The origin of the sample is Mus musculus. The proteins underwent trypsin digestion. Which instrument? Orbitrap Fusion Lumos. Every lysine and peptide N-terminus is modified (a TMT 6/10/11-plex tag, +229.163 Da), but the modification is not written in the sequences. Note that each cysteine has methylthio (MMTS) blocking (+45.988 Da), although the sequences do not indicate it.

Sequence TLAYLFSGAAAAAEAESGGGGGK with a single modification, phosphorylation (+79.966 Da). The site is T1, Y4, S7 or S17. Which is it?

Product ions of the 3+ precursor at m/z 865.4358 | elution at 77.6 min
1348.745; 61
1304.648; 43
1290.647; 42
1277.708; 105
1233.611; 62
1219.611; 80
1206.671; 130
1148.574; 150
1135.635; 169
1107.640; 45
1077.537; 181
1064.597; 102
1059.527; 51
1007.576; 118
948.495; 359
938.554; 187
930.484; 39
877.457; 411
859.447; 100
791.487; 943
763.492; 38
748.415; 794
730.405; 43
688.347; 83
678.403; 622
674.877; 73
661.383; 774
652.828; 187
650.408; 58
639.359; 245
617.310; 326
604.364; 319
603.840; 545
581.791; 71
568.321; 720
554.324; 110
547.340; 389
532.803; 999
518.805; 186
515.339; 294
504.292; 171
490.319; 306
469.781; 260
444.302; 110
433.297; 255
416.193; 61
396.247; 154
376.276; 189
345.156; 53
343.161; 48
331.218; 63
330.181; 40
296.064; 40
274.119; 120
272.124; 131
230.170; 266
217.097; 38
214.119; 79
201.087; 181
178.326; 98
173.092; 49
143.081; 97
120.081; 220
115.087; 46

The modification lies on S7, hence TLAYLFS[Phospho]GAAAAAEAESGGGGGK. Modification at S7 explains b4 at 678.403, b5 at 791.487 and b6 at 938.554; modification at Y4 does not. When tested against b3 at 515.339, b4 at 678.403 and b5 at 791.487, the placement at S7 holds and the placement at T1 does not. The modification must be on S7, not on S17, to fit y7 at 748.415, y8 at 877.457 and y9 at 948.495.

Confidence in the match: confident
Peak identities:
* 115.09 = AA-CO internal
* 120.08 = immonium F
* 143.08 = AA internal
* 173.09 = AE-CO internal
* 201.09 = AE internal
* 214.12 = AAA internal
* 230.17 = whole tag
* 272.12 = AAE internal
* 296.06 = S[Phospho]GA internal
* 331.22 = b1
* 343.16 = AAAE internal
* 376.28 = y1
* 433.30 = y2
* 444.30 = b2
* 490.32 = y3
* 515.34 = b3
* 547.34 = y4
* 604.36 = y5
* 650.41 = a4
* 661.38 = y6
* 678.40 = b4
* 730.41 = y7-H2O
* 748.42 = y7
* 763.49 = a5
* 791.49 = b5
* 877.46 = y8
* 930.48 = y9-H2O
* 938.55 = b6
* 948.50 = y9
* 1007.58 = b7-H3PO4
* 1059.53 = y10-H2O
* 1064.60 = b8-H3PO4
* 1077.54 = y10
* 1135.64 = b9-H3PO4
* 1148.57 = y11
* 1206.67 = b10-H3PO4
* 1219.61 = y12
* 1233.61 = b9
* 1277.71 = b11-H3PO4
* 1290.65 = y13
* 1304.65 = b10
* 1348.75 = b12-H3PO4